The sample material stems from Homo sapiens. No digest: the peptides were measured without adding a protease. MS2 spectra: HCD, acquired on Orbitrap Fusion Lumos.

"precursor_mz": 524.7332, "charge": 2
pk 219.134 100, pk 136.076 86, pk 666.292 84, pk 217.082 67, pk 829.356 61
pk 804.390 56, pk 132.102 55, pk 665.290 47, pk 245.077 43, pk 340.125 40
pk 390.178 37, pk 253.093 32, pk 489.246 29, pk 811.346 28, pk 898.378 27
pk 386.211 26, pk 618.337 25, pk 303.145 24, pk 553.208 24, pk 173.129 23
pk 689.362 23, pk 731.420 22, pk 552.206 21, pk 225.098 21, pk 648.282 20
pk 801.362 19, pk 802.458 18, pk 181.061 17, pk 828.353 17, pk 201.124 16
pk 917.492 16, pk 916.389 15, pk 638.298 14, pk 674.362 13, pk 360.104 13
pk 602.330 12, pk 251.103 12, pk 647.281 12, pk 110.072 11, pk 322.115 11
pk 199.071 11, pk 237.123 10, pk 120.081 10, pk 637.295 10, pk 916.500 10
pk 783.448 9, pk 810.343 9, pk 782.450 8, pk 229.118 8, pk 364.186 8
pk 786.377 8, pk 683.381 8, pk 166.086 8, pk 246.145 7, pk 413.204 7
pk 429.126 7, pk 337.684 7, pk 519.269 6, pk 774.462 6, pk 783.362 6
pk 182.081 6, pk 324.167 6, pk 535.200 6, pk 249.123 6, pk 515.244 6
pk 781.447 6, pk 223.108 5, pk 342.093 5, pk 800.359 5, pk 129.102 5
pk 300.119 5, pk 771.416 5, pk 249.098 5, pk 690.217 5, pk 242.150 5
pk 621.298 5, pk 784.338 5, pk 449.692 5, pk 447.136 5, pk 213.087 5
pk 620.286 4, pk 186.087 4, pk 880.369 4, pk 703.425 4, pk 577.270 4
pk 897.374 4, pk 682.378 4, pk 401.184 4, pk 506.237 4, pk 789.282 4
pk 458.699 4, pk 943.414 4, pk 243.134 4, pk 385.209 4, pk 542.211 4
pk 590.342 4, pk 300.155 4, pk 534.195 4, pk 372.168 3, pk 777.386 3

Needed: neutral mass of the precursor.
Mass (neutral) 1047.452 Da, computed as (m/z − 1.00728) × 2.

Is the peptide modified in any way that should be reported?
Negative.

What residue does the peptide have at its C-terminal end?
Phenylalanine (F)

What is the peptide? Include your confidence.
DEDSLVSHF
Chance of being right: 99%

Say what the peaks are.
  166.086 y1 +F
  303.145 y2 +H
  390.178 y3 +S
  489.246 y4 +V
  602.330 y5 +L
  689.362 y6 +S
  804.390 y7 +D
  245.077 b2 +DE
  360.104 b3 +D
  447.136 b4 +S
  372.168 y3-H2O
  786.377 y7-H2O
  342.093 b3-H2O
  429.126 b4-H2O
  542.211 b5-H2O
  217.082 a2
  324.167 int. VSH
  110.072 H immonium
  120.081 F immonium

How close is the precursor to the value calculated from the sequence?
m/z (calc) = 524.7327; error = +0.9 ppm.